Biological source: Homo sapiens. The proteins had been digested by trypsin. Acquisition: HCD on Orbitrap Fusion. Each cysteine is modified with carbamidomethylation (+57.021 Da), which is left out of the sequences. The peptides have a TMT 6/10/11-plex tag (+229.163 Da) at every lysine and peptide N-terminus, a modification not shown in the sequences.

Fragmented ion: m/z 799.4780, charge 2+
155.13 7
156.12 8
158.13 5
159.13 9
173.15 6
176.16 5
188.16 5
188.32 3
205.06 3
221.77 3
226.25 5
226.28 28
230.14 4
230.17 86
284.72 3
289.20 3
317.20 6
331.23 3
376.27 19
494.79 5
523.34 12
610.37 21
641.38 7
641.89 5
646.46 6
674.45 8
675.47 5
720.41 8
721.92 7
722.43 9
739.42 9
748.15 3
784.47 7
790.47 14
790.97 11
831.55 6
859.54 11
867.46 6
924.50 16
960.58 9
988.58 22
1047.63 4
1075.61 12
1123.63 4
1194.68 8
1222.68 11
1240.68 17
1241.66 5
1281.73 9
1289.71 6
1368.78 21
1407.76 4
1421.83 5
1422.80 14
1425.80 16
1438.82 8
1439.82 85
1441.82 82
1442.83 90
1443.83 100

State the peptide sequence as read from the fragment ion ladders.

The 2+ precursor ion, m/z 799.4780, has neutral mass 1596.941 Da.

Reading the y ions from the C-terminus, with water plus a proton (19.018) as the start:
y1 376.27: +357.25 = K(+229.16)
y2 523.34: +147.07 = F
y3 610.37: +87.03 = S
y4 739.42: +129.05 = E
y5 867.46: +128.04 = Q
y7 1281.73: +414.27 = a mass that would fit G + K(+229.16)
How far from the last y ion to MH+? 316.22 = S with the terminal +229.16

b fragments, read from the N-terminus, starting with one proton (1.007):
b1 317.20: +316.19 = S with the terminal +229.16
b2 674.45: +357.25 = K(+229.16)
b4 859.54: +185.09 = a mass that would fit A + N, or G + Q
b5 988.58: +129.04 = E
b6 1075.61: +87.03 = S
b7 1222.68: +147.07 = F
From the final b ion to the whole peptide (MH+ minus water): 357.26 = K(+229.16)

From b 674.45, y 867.46 and the neutral mass: 57.05 = G

The peptide that matches is SKGQESFK, with a calculated mass of 1596.944 Da.

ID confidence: confident, 99%
Annotation: 376.27 = y_1, 523.34 = y_2, 610.37 = y_3, 739.42 = y_4, 867.46 = y_5, 924.50 = y_6, 1281.73 = y_7, 641.38 = y_7^2, 317.20 = b_1, 674.45 = b_2, 859.54 = b_4, 988.58 = b_5, 494.79 = b_5^2, 1075.61 = b_6, 1222.68 = b_7, 289.20 = a_1, 646.46 = a_2, 960.58 = a_5, 1194.68 = a_7, 790.47 = prec-H2O^2, 790.97 = prec-NH3^2, 230.17 = tag ion